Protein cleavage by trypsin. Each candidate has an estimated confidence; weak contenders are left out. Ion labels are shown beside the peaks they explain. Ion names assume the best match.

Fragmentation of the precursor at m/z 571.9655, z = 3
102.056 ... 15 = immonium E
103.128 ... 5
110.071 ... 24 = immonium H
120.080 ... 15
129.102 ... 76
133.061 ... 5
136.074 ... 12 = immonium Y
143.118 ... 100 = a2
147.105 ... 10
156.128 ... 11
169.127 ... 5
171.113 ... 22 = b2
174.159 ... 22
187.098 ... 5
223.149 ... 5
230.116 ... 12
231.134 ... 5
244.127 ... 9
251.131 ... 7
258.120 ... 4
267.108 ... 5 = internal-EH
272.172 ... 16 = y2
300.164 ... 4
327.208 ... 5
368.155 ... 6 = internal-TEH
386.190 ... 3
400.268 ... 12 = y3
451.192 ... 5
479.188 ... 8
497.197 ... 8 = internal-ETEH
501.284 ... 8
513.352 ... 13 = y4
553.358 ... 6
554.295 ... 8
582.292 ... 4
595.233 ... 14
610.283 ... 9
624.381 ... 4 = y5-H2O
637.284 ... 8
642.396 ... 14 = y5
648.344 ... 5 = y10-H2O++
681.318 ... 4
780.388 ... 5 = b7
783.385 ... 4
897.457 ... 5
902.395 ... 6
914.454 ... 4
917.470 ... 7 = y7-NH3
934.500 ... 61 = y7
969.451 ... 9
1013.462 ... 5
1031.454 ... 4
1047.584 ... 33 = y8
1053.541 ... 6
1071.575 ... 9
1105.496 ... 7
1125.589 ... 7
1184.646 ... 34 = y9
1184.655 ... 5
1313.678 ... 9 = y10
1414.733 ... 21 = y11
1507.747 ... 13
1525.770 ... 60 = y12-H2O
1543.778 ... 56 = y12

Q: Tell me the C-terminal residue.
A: R (arginine).

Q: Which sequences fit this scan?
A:
  GIETEHLYEEIKPR [near certain, 99%]

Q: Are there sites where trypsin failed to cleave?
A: None present.

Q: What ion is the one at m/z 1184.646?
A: m/z 1184.646, ion y9, the last 9 residues (HLYEEIKPR), charge 1+.

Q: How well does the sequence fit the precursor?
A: A theoretical m/z of 571.9651 puts the error at +0.8 ppm.